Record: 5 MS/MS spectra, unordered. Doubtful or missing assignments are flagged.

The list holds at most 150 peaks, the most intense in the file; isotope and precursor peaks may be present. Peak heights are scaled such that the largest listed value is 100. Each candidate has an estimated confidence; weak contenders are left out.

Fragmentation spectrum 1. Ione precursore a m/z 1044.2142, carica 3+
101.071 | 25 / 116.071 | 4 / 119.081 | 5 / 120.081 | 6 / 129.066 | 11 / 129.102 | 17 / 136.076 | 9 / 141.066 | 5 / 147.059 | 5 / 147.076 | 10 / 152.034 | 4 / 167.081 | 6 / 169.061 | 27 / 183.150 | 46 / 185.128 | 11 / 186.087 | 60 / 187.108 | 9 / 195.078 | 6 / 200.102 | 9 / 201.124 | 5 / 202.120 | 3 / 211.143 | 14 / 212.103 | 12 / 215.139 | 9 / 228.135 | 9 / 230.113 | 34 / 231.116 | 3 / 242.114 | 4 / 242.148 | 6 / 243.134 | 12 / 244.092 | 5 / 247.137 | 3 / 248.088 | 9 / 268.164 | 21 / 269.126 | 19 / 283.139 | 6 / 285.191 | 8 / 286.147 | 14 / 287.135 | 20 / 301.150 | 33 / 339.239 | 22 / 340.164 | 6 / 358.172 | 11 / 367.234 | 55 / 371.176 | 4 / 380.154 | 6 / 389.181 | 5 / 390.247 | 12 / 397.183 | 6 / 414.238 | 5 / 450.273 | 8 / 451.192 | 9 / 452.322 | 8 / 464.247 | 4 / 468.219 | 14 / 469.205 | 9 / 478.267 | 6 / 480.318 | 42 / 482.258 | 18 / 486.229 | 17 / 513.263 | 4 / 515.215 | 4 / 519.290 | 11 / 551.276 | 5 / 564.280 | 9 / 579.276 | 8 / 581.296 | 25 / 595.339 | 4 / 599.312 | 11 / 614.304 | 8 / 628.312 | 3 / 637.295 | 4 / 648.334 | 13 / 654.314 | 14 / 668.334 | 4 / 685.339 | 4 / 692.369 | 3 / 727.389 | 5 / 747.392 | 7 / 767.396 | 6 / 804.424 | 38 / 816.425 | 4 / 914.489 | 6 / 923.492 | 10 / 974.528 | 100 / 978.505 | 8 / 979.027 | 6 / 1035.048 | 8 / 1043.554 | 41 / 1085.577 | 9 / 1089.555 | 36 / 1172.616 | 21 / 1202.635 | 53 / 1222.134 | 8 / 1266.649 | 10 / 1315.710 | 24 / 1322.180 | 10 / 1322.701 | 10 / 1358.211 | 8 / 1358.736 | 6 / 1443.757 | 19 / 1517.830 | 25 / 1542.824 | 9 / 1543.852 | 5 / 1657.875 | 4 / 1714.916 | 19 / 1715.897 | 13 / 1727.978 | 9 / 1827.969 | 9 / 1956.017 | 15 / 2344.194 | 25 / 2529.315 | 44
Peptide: GQTQALSVC[+71.0371]TLGALGDVQILDGLGVEESKR via the M+2 peak
Est. probability: 0.90
Fragment assignments: 101.071 (imm Q); 129.066 (GA internal); 169.061 (b2-NH3); 185.128 (AL internal); 186.087 (b2); 187.108 (SV internal); 200.102 (QA internal); 201.124 (LS internal); 212.103 (QT-H2O internal); 215.139 (TL internal); 228.135 (VQ internal); 230.113 (QT internal); 231.116 (QT internal iso1); 242.148 (QI internal); 269.126 (b3-H2O); 283.139 (TQA-H2O internal); 287.135 (b3); 301.150 (TQA internal); 358.172 (QTQ internal); 389.181 (C[+71.0371]TL internal); 390.247 (y3); 397.183 (b4-H2O); 468.219 (b5-H2O); 469.205 (b5-NH3); 486.229 (b5); 519.290 (y4); 581.296 (b6-H2O); 599.312 (b6); 648.334 (y5); 668.334 (b7-H2O); 747.392 (y6); 767.396 (b8-H2O); 804.424 (y7); 914.489 (y17++); 974.528 (y9); 978.505 (y19++); 1035.048 (y20++); 1085.577 (y21++); 1089.555 (y10); 1172.616 (y22++); 1202.635 (y11); 1222.134 (y23++); 1315.710 (y12); 1322.180 (y25++); 1443.757 (y13); 1542.824 (y14); 1657.875 (y15); 1714.916 (y16); 1827.969 (y17); 1956.017 (y19); 2344.194 (y22)

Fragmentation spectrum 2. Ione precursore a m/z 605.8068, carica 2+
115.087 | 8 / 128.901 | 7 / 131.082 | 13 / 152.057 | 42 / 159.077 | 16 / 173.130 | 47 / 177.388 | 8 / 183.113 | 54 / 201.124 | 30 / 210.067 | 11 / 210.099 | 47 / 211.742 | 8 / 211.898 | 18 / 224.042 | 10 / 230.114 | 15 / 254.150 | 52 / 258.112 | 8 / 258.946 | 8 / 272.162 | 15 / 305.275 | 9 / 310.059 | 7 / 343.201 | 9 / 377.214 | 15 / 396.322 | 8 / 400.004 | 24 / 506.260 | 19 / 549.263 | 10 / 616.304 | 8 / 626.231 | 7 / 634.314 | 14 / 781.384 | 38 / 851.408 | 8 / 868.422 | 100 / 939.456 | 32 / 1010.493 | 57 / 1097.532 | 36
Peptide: LSAASFQETTR
Est. probability: 0.99
Chemical formula: C51H83N15O19
Monoisotopic mass: 1209.5990 Da
Fragment assignments: 131.082 (SA-CO internal); 159.077 (SA internal); 173.130 (a2); 183.113 (b2-H2O); 201.124 (b2); 230.114 (SAA internal); 254.150 (b3-H2O); 258.112 (QE internal); 272.162 (b3); 343.201 (b4); 377.214 (y3); 506.260 (y4); 549.263 (y10++); 616.304 (y5-H2O); 634.314 (y5); 781.384 (y6); 851.408 (y7-NH3); 868.422 (y7); 939.456 (y8); 1010.493 (y9); 1097.532 (y10)

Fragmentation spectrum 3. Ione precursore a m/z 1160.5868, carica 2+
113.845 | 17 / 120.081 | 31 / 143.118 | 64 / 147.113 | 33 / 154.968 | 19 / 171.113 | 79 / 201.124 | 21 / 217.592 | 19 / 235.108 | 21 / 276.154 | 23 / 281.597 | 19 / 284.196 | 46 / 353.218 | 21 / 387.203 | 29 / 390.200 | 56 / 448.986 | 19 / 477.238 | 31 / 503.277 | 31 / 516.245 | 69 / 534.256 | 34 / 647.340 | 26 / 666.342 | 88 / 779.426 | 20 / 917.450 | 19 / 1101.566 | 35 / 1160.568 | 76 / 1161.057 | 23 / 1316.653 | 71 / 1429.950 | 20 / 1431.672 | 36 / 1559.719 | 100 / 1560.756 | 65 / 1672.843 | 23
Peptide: GILSFELGADGTGGQHLYLNEK via the M+1 peak
Est. probability: 0.99
Chemical formula: C103H159N27O34
Monoisotopic mass: 2318.1543 Da
Fragment assignments: 120.081 (imm F); 143.118 (a2); 147.113 (y1); 171.113 (b2); 201.124 (LS internal); 235.108 (SF internal); 276.154 (y2); 284.196 (b3); 353.218 (b4-H2O); 390.200 (y3); 503.277 (y4); 647.340 (b6); 666.342 (y5); 779.426 (y6); 1101.566 (y9); 1316.653 (y12); 1431.672 (y13); 1559.719 (y15); 1672.843 (y16)

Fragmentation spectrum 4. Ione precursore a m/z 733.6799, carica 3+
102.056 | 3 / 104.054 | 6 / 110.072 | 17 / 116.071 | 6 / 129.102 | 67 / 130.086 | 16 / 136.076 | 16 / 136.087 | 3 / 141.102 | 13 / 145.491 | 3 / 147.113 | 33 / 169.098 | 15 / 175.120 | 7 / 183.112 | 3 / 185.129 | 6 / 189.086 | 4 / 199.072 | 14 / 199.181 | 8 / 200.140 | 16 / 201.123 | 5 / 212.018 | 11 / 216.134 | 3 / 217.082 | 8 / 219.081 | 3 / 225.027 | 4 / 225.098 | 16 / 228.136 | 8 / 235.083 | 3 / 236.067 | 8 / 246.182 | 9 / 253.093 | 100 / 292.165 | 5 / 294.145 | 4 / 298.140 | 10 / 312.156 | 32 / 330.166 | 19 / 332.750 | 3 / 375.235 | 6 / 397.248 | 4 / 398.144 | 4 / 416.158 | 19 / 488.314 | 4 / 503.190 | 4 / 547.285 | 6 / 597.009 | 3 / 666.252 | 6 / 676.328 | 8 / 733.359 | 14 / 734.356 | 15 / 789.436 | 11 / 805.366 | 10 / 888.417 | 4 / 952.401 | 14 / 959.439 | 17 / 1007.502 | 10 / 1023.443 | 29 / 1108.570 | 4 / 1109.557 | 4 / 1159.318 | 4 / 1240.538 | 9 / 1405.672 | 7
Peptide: DHYSYKPAETSMSAE[Methyl]ELVK
Est. probability: 0.75
Competing matches: DHYSYKPAETSMSAEE[Methyl]LVK 0.10
Fragment assignments (top candidate): 102.056 (imm E); 104.054 (imm M); 110.072 (imm H); 129.102 (y1-H2O); 130.086 (y1-NH3); 136.076 (imm Y); 141.102 (PA-CO internal); 147.113 (y1); 169.098 (PA internal); 189.086 (TS internal); 219.081 (SM internal); 225.098 (a2); 235.083 (b2-H2O); 246.182 (y2); 253.093 (b2); 292.165 (YK internal); 298.140 (PAE internal); 398.144 (b3-H2O); 416.158 (b3); 488.314 (y4); 503.190 (b4); 666.252 (b5); 789.436 (y7); 1007.502 (y9); 1108.570 (y10); 1405.672 (y13)

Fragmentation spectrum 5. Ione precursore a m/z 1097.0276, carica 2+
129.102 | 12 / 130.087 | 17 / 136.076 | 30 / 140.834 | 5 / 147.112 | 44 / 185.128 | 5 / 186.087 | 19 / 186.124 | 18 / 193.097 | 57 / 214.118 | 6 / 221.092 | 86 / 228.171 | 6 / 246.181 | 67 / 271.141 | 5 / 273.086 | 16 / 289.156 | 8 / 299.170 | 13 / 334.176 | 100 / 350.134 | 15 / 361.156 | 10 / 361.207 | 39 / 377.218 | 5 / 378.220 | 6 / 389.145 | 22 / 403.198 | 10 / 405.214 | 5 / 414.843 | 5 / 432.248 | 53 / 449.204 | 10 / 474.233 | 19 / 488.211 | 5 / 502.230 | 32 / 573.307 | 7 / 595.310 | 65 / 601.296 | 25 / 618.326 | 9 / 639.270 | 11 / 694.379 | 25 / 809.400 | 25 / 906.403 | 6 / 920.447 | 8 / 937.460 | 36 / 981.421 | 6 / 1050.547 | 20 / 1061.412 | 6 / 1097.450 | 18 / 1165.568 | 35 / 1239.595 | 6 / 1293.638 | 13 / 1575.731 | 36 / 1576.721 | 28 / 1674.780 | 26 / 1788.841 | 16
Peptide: GYLANVN[Ammonia-loss]GQQDIQDVYADVK
Est. probability: 0.65
Competing matches: GYLANVNGQ[Ammonia-loss]QDIQDVYADVK 0.10
Fragment assignments (top candidate): 129.102 (y1-H2O); 130.087 (y1-NH3); 136.076 (imm Y); 147.112 (y1); 185.128 (LA internal); 186.087 (AN internal); 186.124 (NV-CO internal); 193.097 (a2); 214.118 (NV internal); 221.092 (b2); 228.171 (y2-H2O); 246.181 (y2); 299.170 (LAN internal); 334.176 (b3); 350.134 (YAD internal); 361.207 (y3); 377.218 (a4); 405.214 (b4); 432.248 (y4); 449.204 (DVYA internal); 502.230 (b5-NH3); 595.310 (y5); 601.296 (b6-NH3); 618.326 (b6); 694.379 (y6); 809.400 (y7); 920.447 (y8-NH3); 937.460 (y8); 1050.547 (y9); 1165.568 (y10); 1293.638 (y11); 1575.731 (y14); 1576.721 (y14 iso1); 1674.780 (y15); 1788.841 (y16)

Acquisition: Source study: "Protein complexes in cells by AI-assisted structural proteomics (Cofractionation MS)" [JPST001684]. The sample under study is from Bacillus subtilis subsp. subtilis str. 168. Protease for the digest: trypsin. Recorded on Q Exactive.